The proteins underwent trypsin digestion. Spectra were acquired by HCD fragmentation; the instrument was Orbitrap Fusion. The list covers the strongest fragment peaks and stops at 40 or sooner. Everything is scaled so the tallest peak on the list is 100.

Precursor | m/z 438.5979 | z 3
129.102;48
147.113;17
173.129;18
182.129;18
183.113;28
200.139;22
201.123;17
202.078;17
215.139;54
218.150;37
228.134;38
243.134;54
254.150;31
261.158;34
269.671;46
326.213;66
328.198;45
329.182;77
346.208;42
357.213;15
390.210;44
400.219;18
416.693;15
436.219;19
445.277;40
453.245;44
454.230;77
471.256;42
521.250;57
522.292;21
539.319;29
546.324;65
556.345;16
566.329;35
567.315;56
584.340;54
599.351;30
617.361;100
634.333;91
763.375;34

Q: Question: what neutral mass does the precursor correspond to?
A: 1312.772 Da, found by subtracting 1.00728 from the m/z and multiplying the difference by 3.

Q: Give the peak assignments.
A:
147.113,y1 +K
218.150,y2 +A
346.208,y3 +Q
445.277,y4 +V
546.324,y5 +T
617.361,y6 +A
228.134,b2 +QV
471.256,b4 +KD
584.340,b5 +I
129.102,y1-H2O
201.123,y2-NH3
328.198,y3-H2O
329.182,y3-NH3
599.351,y6-H2O
357.213,y7-NH3^2
453.245,b4-H2O
454.230,b4-NH3
566.329,b5-H2O
567.315,b5-NH3
200.139,a2
556.345,a5
400.219,ATVQ internal

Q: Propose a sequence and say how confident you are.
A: QVKDIIATVQAK [very strong]

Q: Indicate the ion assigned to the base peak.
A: Ion: y6. m/z: 617.361. Corresponds to the last 6 residues (ATVQAK), charge 1+.

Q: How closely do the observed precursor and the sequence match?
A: +0.3 ppm, based on a calculated m/z of 438.5978.

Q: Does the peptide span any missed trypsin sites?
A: The enzyme failed to cut after K3, giving a count of 1.

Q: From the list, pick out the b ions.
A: b2, b4 and b5.